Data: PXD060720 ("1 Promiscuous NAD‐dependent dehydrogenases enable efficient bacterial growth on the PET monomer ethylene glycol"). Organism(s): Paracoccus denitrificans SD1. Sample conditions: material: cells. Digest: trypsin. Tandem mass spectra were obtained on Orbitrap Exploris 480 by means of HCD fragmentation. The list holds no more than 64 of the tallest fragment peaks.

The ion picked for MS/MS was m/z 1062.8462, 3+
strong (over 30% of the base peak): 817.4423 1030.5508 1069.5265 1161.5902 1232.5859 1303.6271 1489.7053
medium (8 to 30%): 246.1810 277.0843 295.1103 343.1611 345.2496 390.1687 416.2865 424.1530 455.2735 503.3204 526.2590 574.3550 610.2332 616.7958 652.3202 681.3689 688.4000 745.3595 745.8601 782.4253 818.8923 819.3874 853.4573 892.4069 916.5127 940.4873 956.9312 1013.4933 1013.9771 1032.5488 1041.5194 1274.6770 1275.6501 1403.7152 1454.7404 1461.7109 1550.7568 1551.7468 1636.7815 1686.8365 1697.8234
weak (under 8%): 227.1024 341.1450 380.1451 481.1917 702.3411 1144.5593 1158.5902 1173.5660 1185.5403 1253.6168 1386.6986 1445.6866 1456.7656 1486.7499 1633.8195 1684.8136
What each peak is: 227.10 [internal-PE]; 246.18 [y2]; 277.08 [internal-M[Oxidation]E]; 295.11 [internal-FM[Oxidation]]; 341.15 [internal-NPE]; 343.16 [internal-NVE]; 345.25 [y3]; 380.15 [internal-SEY]; 390.17 [internal-M[Oxidation]EL]; 416.29 [y4]; 424.15 [internal-FM[Oxidation]E]; 455.27 [b4]; 481.19 [internal-WFM[Oxidation]]; 503.32 [y5]; 526.26 [b10-18^2]; 574.36 [y6]; 610.23 [internal-WFM[Oxidation]E]; 616.80 [b11^2]; 652.32 [b12^2]; 681.37 [b6]; 688.40 [y7]; 745.36 [b13^2]; 745.86 [b13^2+i]; 782.43 [b7]; 817.44 [y8]; 818.89 [b14^2]; 819.39 [b14^2+i]; 853.46 [b8]; 892.41 [b15^2]; 916.51 [y9]; 940.49 [b9]; 956.93 [b16^2]; 1030.55 [y10]; 1041.52 [precursor-64^3]; 1069.53 [b10]; 1144.56 [y11-17]; 1161.59 [y11]; 1185.54 [b20^2]; 1232.59 [b11]; 1274.68 [y12]; 1303.63 [b12]; 1386.70 [y13-17]; 1403.72 [y13]; 1461.71 [a13]; 1486.75 [y14-64]; 1489.71 [b13]; 1550.76 [y14]; 1551.75 [y14+i]; 1633.82 [y15-64]; 1636.78 [b14]; 1697.82 [y15]
Proposed peptide: RLANPETASEYAWFM[Oxidation]ELMNVENASAVVK
Estimated probability: 0.99
Molecular formula: C140H216N36O45S2; Error: +0.2 ppm; Share of listed intensity explained: 90%; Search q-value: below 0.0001; Residues the ladder does not order: R1-N4, P5-E6, V27-K28